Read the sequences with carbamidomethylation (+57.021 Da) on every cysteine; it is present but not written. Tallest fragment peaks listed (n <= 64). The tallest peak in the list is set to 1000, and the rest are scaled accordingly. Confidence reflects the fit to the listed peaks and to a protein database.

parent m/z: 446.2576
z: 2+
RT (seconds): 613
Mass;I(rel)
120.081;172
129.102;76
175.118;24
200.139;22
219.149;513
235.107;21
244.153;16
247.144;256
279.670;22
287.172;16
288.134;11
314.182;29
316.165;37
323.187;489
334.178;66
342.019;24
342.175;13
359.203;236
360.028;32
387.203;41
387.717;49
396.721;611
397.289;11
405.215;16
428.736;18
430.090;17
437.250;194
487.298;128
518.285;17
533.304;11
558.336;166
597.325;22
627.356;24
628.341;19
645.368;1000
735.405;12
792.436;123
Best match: VFSAKPSR, probability 99%
Modifications: none; Mass error: +3.6 ppm; Explained intensity: 95%; Cleavages seen: 6 of 7; Protein: Prospero homeobox protein 1 (Prox1, P48437); Residues: 370-377; Protein's organism: Mus musculus; Precursor neutral mass: 890.501 Da; Stretches of unproven order: P6-S7
Assigned peaks: 645.368 y6, 396.721 y7^2, 219.149 a2, 323.187 y6^2, 247.144 b2, 359.203 y3, 437.250 precursor-H2O^2, 120.081 F immonium, 558.336 y5, 487.298 y4, 792.436 y7, 334.178 b3, 387.717 y7-H2O^2, 387.203 b4-H2O, 316.165 b3-H2O, 314.182 y6-H2O^2, 175.118 y1, 627.356 y6-H2O, 279.670 y5^2, 200.139 internal-AK, 235.107 internal-FS, 628.341 y6-NH3, 244.153 y4^2, 287.172 internal-SAK, 405.215 b4, 342.175 y3-NH3, 533.304 b5

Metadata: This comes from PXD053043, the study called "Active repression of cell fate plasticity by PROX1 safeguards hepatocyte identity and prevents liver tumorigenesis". Material from Mus musculus was analysed. Protease used: trypsin. Fragmentation by HCD; spectra measured on Orbitrap Exploris 480.